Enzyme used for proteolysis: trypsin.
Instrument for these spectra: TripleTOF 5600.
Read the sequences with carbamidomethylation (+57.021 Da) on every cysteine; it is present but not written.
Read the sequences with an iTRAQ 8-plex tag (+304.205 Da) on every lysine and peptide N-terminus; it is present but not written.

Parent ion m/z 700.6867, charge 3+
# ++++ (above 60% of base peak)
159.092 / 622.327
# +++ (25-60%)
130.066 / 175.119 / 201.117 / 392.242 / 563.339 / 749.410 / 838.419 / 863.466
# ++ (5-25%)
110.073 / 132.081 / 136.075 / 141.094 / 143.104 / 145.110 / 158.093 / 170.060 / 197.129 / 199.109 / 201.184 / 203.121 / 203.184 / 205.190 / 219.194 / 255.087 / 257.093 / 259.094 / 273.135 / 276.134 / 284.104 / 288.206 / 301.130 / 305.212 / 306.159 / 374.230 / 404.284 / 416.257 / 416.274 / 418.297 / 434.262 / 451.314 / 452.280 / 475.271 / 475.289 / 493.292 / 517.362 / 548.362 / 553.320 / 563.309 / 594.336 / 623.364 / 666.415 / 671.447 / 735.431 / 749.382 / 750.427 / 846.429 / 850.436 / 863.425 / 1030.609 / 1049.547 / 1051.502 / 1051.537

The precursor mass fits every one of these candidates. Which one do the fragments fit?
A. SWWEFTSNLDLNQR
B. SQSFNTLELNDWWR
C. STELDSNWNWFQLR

(C)
The b and y ions that match come to 2 for A, 2 for B and 13 for C.

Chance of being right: 99%
Fragment matches: {"y1-NH3": 158.093, "imm W": 159.092, "y1": 175.119, "internal-NW-CO": 273.135, "internal-FQ": 276.134, "y2": 288.206, "internal-NW": 301.130, "tag ion": 305.212, "b1": 392.242, "y3": 416.257, "b2-H2O": 475.289, "b2": 493.292, "y4": 563.339, "a3": 594.336, "b3": 622.327, "b4": 735.431, "y5": 749.410, "y6-NH3": 846.429, "b5": 850.436, "y6": 863.466, "y7": 1049.547, "b7": 1051.537}